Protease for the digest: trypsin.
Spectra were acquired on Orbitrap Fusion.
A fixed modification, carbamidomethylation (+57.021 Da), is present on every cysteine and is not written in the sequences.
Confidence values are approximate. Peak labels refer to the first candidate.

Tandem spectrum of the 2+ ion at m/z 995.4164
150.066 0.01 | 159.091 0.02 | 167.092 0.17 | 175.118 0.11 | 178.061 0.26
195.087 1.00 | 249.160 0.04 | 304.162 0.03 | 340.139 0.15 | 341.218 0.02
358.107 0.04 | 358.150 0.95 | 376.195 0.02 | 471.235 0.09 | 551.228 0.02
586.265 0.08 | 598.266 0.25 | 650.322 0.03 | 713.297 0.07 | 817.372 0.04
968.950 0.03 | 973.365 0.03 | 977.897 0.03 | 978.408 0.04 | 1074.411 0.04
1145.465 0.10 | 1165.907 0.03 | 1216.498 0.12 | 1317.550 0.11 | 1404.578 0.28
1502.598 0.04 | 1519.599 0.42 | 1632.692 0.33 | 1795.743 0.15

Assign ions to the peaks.
y_1 +R 175.118; y_2 +E 304.162; y_4 +MY 598.266; y_5 +D 713.297; y_7 +ME 973.365; y_8 +T 1074.411; y_9 +A 1145.465; y_10 +A 1216.498; y_11 +T 1317.550; y_12 +S 1404.578; y_13 +N(deam) 1519.599; y_14 +L 1632.692; y_15 +Y 1795.743; b_2 +GH 195.087; b_3 +Y 358.150; b_4 +L 471.235; b_5 +N(deam) 586.265; y_13-NH3 1502.598; b_3-H2O 340.139; a_2 167.092

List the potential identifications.
GHYLN(deam)STAATMEDMYER, 0.99